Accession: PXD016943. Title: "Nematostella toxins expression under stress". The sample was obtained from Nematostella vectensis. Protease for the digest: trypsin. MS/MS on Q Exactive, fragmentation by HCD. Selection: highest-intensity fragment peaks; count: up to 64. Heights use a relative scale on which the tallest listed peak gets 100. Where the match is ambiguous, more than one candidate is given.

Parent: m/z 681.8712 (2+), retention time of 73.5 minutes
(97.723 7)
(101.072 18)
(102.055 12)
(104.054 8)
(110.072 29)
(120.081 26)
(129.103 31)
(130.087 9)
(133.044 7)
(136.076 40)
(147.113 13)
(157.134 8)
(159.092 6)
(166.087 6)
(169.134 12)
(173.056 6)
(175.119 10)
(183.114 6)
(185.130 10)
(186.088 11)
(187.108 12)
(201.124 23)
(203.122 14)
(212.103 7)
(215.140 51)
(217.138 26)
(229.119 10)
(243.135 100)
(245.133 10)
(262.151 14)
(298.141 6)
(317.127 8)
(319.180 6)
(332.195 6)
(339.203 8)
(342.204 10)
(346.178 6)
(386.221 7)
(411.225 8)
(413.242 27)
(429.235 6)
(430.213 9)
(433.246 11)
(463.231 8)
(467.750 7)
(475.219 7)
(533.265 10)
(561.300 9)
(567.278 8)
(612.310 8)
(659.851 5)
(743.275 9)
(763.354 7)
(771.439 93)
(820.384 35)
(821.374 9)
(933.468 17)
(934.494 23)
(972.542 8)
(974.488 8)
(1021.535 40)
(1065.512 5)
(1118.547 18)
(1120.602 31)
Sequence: IEVSYPIQTGQK
Probability: 0.99
Lower-ranked matches: n/a
Modifications: none
Formula: C61H99N15O20
Monoisotopic mass: 1361.7191 Da
Precursor mass error: +6.4 ppm
Bonds covered: 8 of 11
Species: Nematostella vectensis
Residues the ladder does not order: I1-E2, P6-I7, G10-Q11
Fragment annotation:
(97.723 7) [?]
(101.072 18) [imm Q]
(102.055 12) [imm E]
(104.054 8) [?]
(110.072 29) [?]
(120.081 26) [?]
(129.103 31) [y1-H2O]
(130.087 9) [y1-NH3]
(133.044 7) [?]
(136.076 40) [imm Y]
(147.113 13) [y1]
(157.134 8) [?]
(159.092 6) [?]
(166.087 6) [?]
(169.134 12) [?]
(173.056 6) [?]
(175.119 10) [?]
(183.114 6) [?]
(185.130 10) [?]
(186.088 11) [internal GQ]
(187.108 12) [internal VS]
(201.124 23) [internal EV-CO]
(203.122 14) [?]
(212.103 7) [?]
(215.140 51) [a2]
(217.138 26) [?]
(229.119 10) [internal EV]
(243.135 100) [b2]
(245.133 10) [?]
(262.151 14) [?]
(298.141 6) [?]
(317.127 8) [?]
(319.180 6) [?]
(332.195 6) [y3]
(339.203 8) [internal PIQ]
(342.204 10) [b3]
(346.178 6) [?]
(386.221 7) [y7²⁺]
(411.225 8) [b4-H2O]
(413.242 27) [?]
(429.235 6) [b4]
(430.213 9) [?]
(433.246 11) [y4]
(463.231 8) [?]
(467.750 7) [y8²⁺]
(475.219 7) [?]
(533.265 10) [?]
(561.300 9) [y5]
(567.278 8) [?]
(612.310 8) [?]
(659.851 5) [?]
(743.275 9) [?]
(763.354 7) [?]
(771.439 93) [y7]
(820.384 35) [?]
(821.374 9) [?]
(933.468 17) [?]
(934.494 23) [y8]
(972.542 8) [?]
(974.488 8) [?]
(1021.535 40) [y9]
(1065.512 5) [?]
(1118.547 18) [?]
(1120.602 31) [y10]